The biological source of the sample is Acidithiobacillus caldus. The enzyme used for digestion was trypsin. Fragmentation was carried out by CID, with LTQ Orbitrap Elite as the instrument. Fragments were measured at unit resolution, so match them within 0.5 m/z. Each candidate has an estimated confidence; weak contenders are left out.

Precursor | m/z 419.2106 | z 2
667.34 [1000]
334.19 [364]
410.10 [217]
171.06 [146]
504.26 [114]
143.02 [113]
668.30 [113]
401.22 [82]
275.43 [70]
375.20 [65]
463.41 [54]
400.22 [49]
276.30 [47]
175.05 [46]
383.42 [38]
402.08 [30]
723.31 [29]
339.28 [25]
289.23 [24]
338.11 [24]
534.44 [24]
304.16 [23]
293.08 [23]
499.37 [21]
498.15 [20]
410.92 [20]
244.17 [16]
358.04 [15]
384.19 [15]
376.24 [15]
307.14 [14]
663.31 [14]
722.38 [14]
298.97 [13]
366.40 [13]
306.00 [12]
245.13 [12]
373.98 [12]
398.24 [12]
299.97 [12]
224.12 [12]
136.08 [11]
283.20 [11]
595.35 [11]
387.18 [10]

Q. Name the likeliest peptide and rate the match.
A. {"AVYEAER": "99%"}

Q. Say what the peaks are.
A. 667.34 -> y5, 334.19 -> b3, 410.10 -> precursor-H2O^2+, 171.06 -> b2, 504.26 -> y4, 143.02 -> a2, 668.30 -> y5 13C, 375.20 -> y3, 175.05 -> y1, 304.16 -> y2, 376.24 -> y3 13C

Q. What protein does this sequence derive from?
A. Type I glyceraldehyde-3-phosphate dehydrogenase (BAE27_14765, A0A1E7YJ75), residues 20 to 26; it is shared, with other genes numbering 1.

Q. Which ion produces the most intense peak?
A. The peak at m/z 667.34 is the ion y5, which here means the last 5 residues (YEAER), charge 1+.

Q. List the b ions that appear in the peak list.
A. b2 and b3.

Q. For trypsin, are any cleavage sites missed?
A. There are none.